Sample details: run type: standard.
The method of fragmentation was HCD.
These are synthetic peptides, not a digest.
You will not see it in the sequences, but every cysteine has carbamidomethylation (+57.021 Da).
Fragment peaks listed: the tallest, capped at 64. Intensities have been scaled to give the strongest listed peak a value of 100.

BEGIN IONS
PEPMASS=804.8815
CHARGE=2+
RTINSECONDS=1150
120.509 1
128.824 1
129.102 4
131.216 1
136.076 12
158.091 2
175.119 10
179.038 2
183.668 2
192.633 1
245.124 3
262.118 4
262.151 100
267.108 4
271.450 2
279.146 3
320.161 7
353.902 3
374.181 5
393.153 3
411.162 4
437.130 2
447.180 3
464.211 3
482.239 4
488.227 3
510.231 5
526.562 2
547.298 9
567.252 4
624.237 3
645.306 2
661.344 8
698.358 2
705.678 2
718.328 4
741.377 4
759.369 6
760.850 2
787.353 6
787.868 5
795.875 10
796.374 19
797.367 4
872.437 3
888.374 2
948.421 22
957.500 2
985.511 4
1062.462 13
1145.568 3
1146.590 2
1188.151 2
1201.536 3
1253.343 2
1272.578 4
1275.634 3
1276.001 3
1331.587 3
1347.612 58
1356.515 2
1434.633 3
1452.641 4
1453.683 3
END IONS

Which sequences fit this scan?
GVYARNPNLCSDSR [0.99]

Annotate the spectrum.
- y1, 175.12
- y2, 262.15
- y4, 464.21
- y5, 624.24
- y8, 948.42
- y9, 1062.46
- y11++, 645.31
- b3, 320.16
- b5, 547.30
- b6, 661.34
- b8, 872.44
- b9, 985.51
- b12, 1347.61
- b13, 1434.63
- y1-NH3, 158.09
- y2-NH3, 245.12
- y4-NH3, 447.18
- y10-NH3, 1201.54
- y11-NH3, 1272.58
- y12-NH3++, 718.33
- b7-NH3, 741.38
- a2, 129.10
- precursor-H2O++, 795.88
- precursor-NH3++, 796.37
- imm Y, 136.08

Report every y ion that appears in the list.
y1, y2, y4, y5, y8, y9 and y11.

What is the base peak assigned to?
The ion y2 accounts for m/z 262.151: the last 2 residues (SR), charge 1+.

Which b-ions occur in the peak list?
b3, b5, b6, b8, b9, b12 and b13.

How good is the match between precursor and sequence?
The error is +0.6 ppm relative to the theoretical m/z of 804.8810.